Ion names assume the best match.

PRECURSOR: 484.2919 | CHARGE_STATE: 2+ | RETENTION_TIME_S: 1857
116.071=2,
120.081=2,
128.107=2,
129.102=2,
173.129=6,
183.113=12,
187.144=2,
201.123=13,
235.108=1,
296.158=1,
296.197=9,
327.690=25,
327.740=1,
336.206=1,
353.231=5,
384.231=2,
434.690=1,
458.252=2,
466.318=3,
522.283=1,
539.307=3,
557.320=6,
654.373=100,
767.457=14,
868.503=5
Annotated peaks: y1 = 116.071; y3 = 458.252; y4 = 557.320; y5 = 654.373; y5++ = 327.690; y6 = 767.457; y6++ = 384.231; y7 = 868.503; b2 = 201.123; y4-H2O = 539.307; b2-H2O = 183.113; b3-H2O = 296.197; a2 = 173.129; PVR internal = 353.231
Match: VTIPVRWP
Estimated probability: 0.99
Mods: none | Monoisotopic mass: 966.5651 Da | Share of listed intensity explained: 92% | Backbone bonds with an ion: 6 of 7 | Precursor neutral mass: 966.569 Da | Residues the ladder does not order: R6-W7

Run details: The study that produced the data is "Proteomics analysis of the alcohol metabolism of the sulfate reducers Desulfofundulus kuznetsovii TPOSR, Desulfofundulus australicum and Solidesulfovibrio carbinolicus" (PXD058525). The sample: organism: Desulfofundulus kuznetsovii; strain: TPOSR; material: cells; genotype: wild type; treatment: electron donor: lactate (control); dose: 20 mM; time: mid-exponential phase; setting: 55 °C. Proteolytic enzyme: trypsin. Which instrument and fragmentation? Orbitrap Exploris 480 and HCD.